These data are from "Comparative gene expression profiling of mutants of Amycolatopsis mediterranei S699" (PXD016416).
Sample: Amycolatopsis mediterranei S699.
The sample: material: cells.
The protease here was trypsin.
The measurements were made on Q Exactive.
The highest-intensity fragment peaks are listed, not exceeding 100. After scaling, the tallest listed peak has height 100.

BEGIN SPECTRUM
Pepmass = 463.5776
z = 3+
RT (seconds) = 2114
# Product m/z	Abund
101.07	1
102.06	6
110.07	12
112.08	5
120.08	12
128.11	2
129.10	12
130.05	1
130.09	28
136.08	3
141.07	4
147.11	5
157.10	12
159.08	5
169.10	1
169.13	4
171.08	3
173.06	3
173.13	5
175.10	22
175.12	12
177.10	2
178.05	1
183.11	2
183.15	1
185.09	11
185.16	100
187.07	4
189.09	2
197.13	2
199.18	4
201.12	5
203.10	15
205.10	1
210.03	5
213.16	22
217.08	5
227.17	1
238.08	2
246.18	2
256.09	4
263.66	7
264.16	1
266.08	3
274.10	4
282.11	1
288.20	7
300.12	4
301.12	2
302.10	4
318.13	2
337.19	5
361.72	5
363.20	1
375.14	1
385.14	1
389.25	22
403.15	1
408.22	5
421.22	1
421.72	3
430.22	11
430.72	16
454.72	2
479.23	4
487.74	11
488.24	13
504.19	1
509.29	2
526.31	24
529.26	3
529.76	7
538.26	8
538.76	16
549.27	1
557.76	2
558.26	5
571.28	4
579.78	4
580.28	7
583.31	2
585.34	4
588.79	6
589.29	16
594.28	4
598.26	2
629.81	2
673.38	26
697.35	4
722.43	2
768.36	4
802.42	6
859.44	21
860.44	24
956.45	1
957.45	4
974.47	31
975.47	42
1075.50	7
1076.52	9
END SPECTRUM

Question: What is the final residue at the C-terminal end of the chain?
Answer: Arginine (R)

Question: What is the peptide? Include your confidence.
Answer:
1. LVTTDGEFHTLR [99%]

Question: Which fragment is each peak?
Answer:
102.06	imm E
110.07	imm H
120.08	imm F
159.08	int(GE-CO)
173.06	int(DG)
173.13	int(VT-CO)
175.12	y1
183.11	int(VT-H2O)
185.09	int(TT-H2O)
185.16	a2
187.07	int(GE)
189.09	int(TD-CO)
201.12	int(VT)
203.10	int(TT)
213.16	b2
217.08	int(TD)
256.09	int(TDG-H2O)
263.66	y4++
274.10	int(TDG)
288.20	y2
300.12	int(TTD-H2O)
302.10	int(DGE)
318.13	int(TTD)
337.19	y5++
389.25	y3
403.15	int(TDGE)
421.22	y7-H2O++
430.22	y7++
487.74	y8++
488.24	y8++ iso1
526.31	y4
529.26	y9-H2O++
538.26	y9++
579.78	y10-H2O++
588.79	y10++
673.38	y5
802.42	y6
859.44	y7
956.45	y8-H2O
957.45	y8-NH3
974.47	y8